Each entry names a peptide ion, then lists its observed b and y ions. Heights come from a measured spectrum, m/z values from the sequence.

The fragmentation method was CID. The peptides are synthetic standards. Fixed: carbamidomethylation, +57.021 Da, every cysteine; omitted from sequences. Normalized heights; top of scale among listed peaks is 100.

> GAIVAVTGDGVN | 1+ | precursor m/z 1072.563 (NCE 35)
412.255 4 b5
511.324 5 b6
562.247 5 y6
612.372 10 b7
669.393 1 b8
784.420 8 b9
841.441 28 b10
940.510 100 b11
1015.542 7 y11

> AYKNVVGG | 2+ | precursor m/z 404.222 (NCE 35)
133.061 31 y2
232.129 10 y3
235.108 19 b2
239.126 1 b4^2
287.171 1 y6^2
288.661 4 b5^2
331.198 5 y4
338.195 30 b6^2
363.203 6 b3
366.706 25 b7^2
368.703 9 y7^2
445.241 7 y5
477.246 2 b4
573.336 74 y6
576.314 24 b5
675.382 100 b6
732.404 1 b7
736.399 3 y7

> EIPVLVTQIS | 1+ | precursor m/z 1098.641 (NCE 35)
547.309 1 y5
552.339 2 b5
651.408 11 b6
660.393 3 y6
752.455 6 b7
856.514 18 y8
880.514 41 b8
993.598 100 b9

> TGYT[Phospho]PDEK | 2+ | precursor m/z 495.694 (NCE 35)
147.113 3 y1
159.076 11 b2
244.621 2 y4^2
276.155 77 y2
322.140 13 b3
391.182 3 y3
416.660 45 y6^2
445.171 15 y7^2
488.235 81 y4
503.154 10 b4
600.207 3 b5
669.249 34 y5
715.233 100 b6
832.312 51 y6
844.276 4 b7
889.334 13 y7